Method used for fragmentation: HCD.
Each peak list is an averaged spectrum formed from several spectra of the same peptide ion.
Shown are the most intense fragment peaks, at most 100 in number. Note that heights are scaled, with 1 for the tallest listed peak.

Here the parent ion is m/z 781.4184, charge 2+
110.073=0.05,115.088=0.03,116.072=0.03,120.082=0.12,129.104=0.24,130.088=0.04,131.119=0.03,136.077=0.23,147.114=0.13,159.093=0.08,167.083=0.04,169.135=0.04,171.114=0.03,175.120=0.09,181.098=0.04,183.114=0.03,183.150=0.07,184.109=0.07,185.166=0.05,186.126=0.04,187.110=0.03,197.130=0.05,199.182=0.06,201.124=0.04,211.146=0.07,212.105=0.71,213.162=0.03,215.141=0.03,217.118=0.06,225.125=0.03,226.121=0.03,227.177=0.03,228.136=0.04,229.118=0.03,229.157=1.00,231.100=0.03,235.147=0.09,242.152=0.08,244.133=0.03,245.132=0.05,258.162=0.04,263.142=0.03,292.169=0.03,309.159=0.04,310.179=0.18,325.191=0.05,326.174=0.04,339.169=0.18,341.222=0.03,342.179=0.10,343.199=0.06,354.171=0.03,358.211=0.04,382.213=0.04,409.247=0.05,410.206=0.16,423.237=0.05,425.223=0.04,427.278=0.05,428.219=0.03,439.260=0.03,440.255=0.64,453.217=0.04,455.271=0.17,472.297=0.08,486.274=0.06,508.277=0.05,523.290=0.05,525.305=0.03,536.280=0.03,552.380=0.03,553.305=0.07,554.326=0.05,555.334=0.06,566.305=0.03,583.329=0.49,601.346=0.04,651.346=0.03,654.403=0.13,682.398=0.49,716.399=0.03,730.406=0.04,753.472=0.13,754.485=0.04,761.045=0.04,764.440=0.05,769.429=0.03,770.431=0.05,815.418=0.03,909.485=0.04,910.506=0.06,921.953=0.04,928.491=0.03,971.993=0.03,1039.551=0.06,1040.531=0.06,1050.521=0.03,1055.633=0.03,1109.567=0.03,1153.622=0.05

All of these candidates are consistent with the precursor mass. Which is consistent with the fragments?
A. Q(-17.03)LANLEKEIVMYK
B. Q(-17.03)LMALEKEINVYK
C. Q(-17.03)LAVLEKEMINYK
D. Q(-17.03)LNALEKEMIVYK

D - Q(-17.03)LNALEKEMIVYK. Matched ions (b and y): 8 for A, 7 for B, 3 for C and 11 for D.

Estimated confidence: very strong
Peak assignments:
y1-18: 129.10
y1-17: 130.09
immonium Y: 136.08
y1: 147.11
a2: 197.13
b2: 225.13
y2-18: 292.17
y2: 310.18
b3: 339.17
a4: 382.21
y3: 409.25
b4: 410.21
b5: 523.29
b8: 909.49
y7: 910.51
y8: 1039.55
b9: 1040.53